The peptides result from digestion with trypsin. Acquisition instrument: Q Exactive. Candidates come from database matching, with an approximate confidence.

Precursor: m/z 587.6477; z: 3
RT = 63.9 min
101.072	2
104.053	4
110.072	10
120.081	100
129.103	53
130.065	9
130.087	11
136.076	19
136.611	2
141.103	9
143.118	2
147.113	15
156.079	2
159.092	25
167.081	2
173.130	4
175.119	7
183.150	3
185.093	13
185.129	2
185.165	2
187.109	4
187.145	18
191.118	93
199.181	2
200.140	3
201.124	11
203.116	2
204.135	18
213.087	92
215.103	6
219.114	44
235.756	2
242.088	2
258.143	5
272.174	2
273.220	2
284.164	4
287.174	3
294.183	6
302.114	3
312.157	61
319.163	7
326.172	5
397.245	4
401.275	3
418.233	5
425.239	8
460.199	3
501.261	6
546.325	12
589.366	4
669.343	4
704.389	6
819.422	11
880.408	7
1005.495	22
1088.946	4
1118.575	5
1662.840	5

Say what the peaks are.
[(147.113, "y1 +K"), (204.135, "y2 +G"), (319.163, "y3 +D"), (418.233, "y4 +V"), (546.325, "y5 +K"), (704.389, "y7 +SA"), (819.422, "y8 +D"), (1005.495, "y9 +W"), (1118.575, "y10 +L"), (219.114, "b2 +AF"), (129.103, "y1-H2O"), (130.087, "y1-NH3"), (187.109, "y2-NH3"), (191.118, "a2"), (185.093, "PD-CO internal"), (200.140, "AK internal"), (213.087, "PD internal"), (215.103, "DV internal"), (287.174, "SAK internal"), (302.114, "WD internal"), (312.157, "PDV internal"), (326.172, "IPD internal"), (425.239, "IPDV internal"), (120.081, "immonium F"), (159.092, "immonium W")]

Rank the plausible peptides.
AFIPDVLWDSAKVDGK - high, 99%

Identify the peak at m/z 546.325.
The peak at m/z 546.325 is assigned to y5, which represents the last 5 residues (KVDGK), charge 1+.

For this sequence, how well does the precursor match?
+3.8 ppm, based on a calculated m/z of 587.6454.

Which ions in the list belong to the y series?
y1, y2, y3, y4, y5, y7, y8, y9 and y10.